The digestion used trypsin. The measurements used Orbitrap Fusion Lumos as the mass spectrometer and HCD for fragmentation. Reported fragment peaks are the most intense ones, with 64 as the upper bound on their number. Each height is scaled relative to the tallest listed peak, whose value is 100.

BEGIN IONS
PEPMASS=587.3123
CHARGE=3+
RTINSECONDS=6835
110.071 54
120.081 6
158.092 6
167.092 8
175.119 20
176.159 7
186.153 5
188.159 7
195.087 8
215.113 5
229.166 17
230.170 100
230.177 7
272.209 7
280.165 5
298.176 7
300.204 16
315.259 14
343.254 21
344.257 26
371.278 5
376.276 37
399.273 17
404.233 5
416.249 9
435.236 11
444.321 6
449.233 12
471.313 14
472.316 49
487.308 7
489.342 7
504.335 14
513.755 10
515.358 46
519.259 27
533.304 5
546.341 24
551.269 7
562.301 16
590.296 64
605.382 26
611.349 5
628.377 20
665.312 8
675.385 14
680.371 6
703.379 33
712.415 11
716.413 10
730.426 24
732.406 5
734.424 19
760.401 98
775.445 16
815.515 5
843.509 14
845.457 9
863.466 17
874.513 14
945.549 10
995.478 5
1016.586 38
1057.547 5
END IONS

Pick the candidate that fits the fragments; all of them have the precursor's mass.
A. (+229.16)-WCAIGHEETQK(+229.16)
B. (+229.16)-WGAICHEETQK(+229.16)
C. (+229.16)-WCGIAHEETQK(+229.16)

(+229.16)-WCAIGHEETQK(+229.16), listed as A.

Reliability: 99%
Ions assigned:
376.276 y1
504.335 y2
605.382 y3
734.424 y4
863.466 y5
1057.547 y7
416.249 b1
519.259 b2
590.296 b3
703.379 b4
760.401 b5
449.233 b6(2+)
513.755 b7(2+)
487.308 y2-NH3
716.413 y4-H2O
845.457 y5-H2O
562.301 a3
675.385 a4
732.406 a5
167.092 int(GH-CO)
195.087 int(GH)
110.071 imm H
230.170 cleaved tag